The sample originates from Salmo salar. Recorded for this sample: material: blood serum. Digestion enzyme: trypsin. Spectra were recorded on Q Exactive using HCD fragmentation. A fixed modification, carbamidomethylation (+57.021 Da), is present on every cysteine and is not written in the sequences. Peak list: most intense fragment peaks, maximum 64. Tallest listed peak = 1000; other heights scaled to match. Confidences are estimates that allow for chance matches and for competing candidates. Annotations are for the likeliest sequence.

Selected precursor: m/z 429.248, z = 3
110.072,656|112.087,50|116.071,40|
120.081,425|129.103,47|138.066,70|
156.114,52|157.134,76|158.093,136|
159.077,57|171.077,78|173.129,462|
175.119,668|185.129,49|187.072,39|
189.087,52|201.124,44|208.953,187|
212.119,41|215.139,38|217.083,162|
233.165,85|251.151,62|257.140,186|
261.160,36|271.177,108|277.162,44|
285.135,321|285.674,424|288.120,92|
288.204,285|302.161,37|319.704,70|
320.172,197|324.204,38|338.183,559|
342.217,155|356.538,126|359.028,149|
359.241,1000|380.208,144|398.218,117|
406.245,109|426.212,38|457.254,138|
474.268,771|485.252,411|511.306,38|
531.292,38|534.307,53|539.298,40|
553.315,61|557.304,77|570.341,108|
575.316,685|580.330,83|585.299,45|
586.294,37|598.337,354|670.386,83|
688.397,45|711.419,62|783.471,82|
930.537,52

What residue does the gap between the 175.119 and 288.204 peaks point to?
For a gap of 113.085, the match is leucine or isoleucine (L/I), with residue mass 113.084.

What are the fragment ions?
175.119 is y1; 288.204 is y2; 359.241 is y3; 474.268 is y4; 575.316 is y5; 688.397 is y6; 201.124 is b2; 338.183 is b3; 485.252 is b4; 598.337 is b5; 711.419 is b6; 158.093 is y1-NH3; 271.177 is y2-NH3; 342.217 is y3-NH3; 557.304 is y5-H2O; 670.386 is y6-H2O; 783.471 is y7-H2O; 930.537 is y8-H2O; 534.307 is y9-H2O 2+; 320.172 is b3-H2O; 580.330 is b5-H2O; 173.129 is a2; 457.254 is a4; 570.341 is a5; 157.134 is int. AL-CO; 159.077 is int. DA-CO; 185.129 is int. AL; 187.072 is int. DA; 189.087 is int. TD-CO; 215.139 is int. LT; 217.083 is int. TD; 233.165 is int. FL-CO; 251.151 is int. LH; 257.140 is int. HF-CO; 261.160 is int. FL; 285.135 is int. HF; 288.120 is int. TDA; 398.218 is int. LHF; 511.306 is int. LHFL; 110.072 is imm(H); 112.087 is imm(R-NH3); 120.081 is imm(F)

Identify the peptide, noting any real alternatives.
1. SLHFLLTDALR 99%